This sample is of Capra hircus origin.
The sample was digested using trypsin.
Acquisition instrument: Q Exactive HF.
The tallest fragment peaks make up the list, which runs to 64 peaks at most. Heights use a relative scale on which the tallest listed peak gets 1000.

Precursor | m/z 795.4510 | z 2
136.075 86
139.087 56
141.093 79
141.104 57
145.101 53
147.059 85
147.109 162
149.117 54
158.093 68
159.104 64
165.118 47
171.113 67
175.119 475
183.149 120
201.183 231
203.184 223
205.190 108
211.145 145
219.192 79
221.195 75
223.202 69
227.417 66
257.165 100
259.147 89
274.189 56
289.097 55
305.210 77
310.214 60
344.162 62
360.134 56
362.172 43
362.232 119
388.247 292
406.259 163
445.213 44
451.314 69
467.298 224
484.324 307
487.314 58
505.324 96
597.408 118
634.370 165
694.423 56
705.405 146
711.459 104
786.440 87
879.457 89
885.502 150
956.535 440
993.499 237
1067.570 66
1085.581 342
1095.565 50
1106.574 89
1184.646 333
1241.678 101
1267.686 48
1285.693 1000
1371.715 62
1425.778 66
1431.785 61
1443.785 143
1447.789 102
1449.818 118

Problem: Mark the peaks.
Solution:
mz,ion
175.119,y1 +R
274.189,y2 +V
484.324,y4 +PI
597.408,y5 +L
711.459,y6 +N
885.502,y7 +C[Propionamide]
956.535,y8 +A
1085.581,y9 +E
1184.646,y10 +V
406.259,b1 +[iTRAQ8plex]-T
505.324,b2 +V
634.370,b3 +E
705.405,b4 +A
879.457,b5 +C[Propionamide]
993.499,b6 +N
1106.574,b7 +L
158.093,y1-NH3
257.165,y2-NH3
467.298,y4-NH3
694.423,y6-NH3
1067.570,y9-H2O
487.314,b2-H2O
786.440,prec-H2O²⁺
183.149,LP-CO internal
211.145,LP internal
289.097,C[Propionamide]N internal
310.214,PIV internal
360.134,AC[Propionamide]N internal

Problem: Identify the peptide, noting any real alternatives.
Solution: {"[iTRAQ8plex]-TVEAC[Propionamide]NLPIVR": "probable, 90%"}